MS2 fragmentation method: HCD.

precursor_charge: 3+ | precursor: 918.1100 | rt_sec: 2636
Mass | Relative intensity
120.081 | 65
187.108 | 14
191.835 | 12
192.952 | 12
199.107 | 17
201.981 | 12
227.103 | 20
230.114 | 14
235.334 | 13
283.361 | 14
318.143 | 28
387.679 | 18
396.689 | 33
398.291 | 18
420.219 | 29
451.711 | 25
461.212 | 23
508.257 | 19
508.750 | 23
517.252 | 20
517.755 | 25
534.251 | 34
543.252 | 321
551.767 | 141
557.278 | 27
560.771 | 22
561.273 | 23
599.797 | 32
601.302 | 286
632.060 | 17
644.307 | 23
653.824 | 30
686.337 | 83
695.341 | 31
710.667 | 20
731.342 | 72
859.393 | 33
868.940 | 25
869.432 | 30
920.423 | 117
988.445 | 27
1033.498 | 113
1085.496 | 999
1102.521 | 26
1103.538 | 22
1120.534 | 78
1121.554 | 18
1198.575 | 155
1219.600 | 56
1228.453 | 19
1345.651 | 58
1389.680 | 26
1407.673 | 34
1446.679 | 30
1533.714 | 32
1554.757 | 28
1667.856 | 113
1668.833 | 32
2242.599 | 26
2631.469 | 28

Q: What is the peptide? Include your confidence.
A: REYQNTQLSVSTFLPEQSSHGTSR [0.90]

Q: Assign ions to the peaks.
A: immonium F (120.081), SV internal (187.108), PE-CO internal (199.107), PE internal (227.103), TQ internal (230.114), b6-H2O^2+ (387.679), b6^2+ (396.689), y4 (420.219), b7-H2O^2+ (451.711), b8-H2O^2+ (508.257), b8-NH3^2+ (508.750), b8^2+ (517.252), b8^2+ 13C (517.755), y10-H2O^2+ (534.251), y10^2+ (543.252), b9-H2O^2+ (551.767), y5 (557.278), b9^2+ (560.771), b9^2+ 13C (561.273), y11^2+ (599.797), b10-H2O^2+ (601.302), y6 (644.307), b11^2+ (653.824), b12-H2O^2+ (695.341), y7 (731.342), y8 (859.393), b7 (920.423), y9 (988.445), b8 (1033.498), y10 (1085.496), b9-H2O (1102.521), b9 (1120.534), y11 (1198.575), b10 (1219.600), y12 (1345.651), b12-H2O (1389.680), b12 (1407.673), y13 (1446.679), y14 (1533.714), b13 (1554.757), b14 (1667.856)

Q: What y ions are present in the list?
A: y4, y5, y6, y7, y8, y9, y10, y11, y12, y13 and y14.

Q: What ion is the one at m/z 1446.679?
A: m/z 1446.679 is labelled y13, which refers to the last 13 residues (TFLPEQSSHGTSR), charge 1+.

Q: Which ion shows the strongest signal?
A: m/z 1085.496 is labelled y10, which refers to the last 10 residues (PEQSSHGTSR), charge 1+.

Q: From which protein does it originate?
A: Glutamate receptor ionotropic, delta-1 (GRID1, Q9ULK0), residues 918 to 941.